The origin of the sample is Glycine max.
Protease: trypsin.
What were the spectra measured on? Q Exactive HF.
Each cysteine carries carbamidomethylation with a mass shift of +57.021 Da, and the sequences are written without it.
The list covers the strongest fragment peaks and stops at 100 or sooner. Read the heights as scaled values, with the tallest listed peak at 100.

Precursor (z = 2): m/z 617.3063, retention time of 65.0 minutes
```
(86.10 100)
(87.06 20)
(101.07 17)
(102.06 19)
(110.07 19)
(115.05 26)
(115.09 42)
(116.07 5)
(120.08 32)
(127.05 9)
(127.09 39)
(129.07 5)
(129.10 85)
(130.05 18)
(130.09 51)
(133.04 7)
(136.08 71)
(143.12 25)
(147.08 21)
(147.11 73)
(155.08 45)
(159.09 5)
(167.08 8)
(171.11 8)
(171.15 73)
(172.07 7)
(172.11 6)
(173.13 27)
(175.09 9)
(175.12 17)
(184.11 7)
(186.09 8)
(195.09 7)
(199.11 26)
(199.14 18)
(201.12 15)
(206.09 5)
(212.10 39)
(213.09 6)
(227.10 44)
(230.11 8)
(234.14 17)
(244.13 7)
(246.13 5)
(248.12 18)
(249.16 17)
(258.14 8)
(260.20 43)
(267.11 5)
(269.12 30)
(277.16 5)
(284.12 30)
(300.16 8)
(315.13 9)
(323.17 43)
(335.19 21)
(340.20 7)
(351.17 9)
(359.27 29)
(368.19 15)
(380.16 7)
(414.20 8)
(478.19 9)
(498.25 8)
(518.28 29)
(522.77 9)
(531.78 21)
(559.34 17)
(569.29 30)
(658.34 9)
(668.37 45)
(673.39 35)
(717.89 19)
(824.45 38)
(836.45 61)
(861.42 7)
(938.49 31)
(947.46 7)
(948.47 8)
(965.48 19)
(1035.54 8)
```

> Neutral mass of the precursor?
1232.598 Da, obtained as 2 × (m/z − 1.00728).

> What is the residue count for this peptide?
It contains 12 residues.

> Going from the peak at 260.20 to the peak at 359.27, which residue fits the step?
Difference 99.07, in line with valine (V) (residue mass 99.07).

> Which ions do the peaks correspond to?
147.11 (y(1)) | 260.20 (y(2)) | 359.27 (y(3)) | 559.34 (y(5)) | 673.39 (y(6)) | 836.45 (y(7)) | 965.48 (y(8)) | 531.78 (y(9)^2) | 115.05 (b(2)) | 172.07 (b(3)) | 269.12 (b(4)) | 129.10 (y(1)-18) | 130.09 (y(1)-17) | 948.47 (y(8)-17) | 522.77 (y(9)-18^2) | 380.16 (b(5)-18) | 87.06 (a(2)) | 212.10 (int. GGP) | 284.12 (int. GPE) | 300.16 (int. AEV) | 315.13 (int. NAE) | 414.20 (int. NAEV) | 478.19 (int. EYNA) | 86.10 (imm. L/I) | 102.06 (imm. E) | 136.08 (imm. Y)

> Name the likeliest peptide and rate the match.
  GGGPEYNAEVLK (0.99)

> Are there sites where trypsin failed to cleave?
Missed cleavages: none.